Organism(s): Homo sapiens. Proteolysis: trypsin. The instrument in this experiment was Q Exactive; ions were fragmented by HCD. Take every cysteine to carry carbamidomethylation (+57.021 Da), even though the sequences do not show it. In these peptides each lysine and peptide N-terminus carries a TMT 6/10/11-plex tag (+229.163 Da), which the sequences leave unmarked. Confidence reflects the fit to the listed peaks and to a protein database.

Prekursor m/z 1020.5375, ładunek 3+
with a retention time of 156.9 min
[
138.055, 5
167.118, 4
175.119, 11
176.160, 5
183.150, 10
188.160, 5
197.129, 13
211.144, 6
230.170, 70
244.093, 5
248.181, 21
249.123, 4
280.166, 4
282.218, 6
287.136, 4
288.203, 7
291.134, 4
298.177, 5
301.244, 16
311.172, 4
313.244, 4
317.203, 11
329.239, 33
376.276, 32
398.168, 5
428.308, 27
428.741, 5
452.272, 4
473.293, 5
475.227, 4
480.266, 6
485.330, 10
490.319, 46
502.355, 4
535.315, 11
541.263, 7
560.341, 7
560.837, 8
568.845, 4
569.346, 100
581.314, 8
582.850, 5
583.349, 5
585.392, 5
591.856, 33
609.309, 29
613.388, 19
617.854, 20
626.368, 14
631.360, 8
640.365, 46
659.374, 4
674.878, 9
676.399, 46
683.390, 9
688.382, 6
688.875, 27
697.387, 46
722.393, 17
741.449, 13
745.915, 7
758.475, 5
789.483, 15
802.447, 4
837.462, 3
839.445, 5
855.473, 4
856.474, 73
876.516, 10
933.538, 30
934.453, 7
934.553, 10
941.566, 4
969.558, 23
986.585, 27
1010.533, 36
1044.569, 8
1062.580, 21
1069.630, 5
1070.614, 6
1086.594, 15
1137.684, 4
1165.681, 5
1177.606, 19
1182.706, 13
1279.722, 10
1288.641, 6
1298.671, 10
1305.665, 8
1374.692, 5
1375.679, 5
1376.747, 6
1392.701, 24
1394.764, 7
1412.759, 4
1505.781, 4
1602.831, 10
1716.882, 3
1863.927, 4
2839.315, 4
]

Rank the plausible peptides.
VVGQQDLM(+15.99)INNPLSQDEGSLWNK
Conf.: 0.99
Competing matches: none

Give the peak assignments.
tag ion at 230.170, internal PLS-H2O at 280.166, internal PLS at 298.177, a1 at 301.244, b1 at 329.239, y1 at 376.276, b2 at 428.308, y2-NH3 at 473.293, b3 at 485.330, y2 at 490.319, internal PLSQD at 541.263, a4 at 585.392, b4 at 613.388, y3-NH3 at 659.374, y3 at 676.399, b5 at 741.449, y4 at 789.483, b6-NH3 at 839.445, b6 at 856.474, y5 at 876.516, y6 at 933.538, a7 at 941.566, b7 at 969.558, y7-H2O at 1044.569, y7 at 1062.580, b9-CH4SO at 1165.681, y8 at 1177.606, b10-CH4SO at 1279.722, y9-NH3 at 1288.641, y9 at 1305.665, y10-H2O at 1374.692, y10-NH3 at 1375.679, y10 at 1392.701, y11 at 1505.781, y12 at 1602.831, y13 at 1716.882

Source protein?
TBC1 domain family member 5 (TBC1D5, Q92609), residues 130 to 152.

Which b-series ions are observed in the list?
b1, b2, b3, b4, b5, b6 and b7.

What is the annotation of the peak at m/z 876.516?
m/z 876.516 corresponds to y5, i.e. the last 5 residues (SLWNK), charge 1+.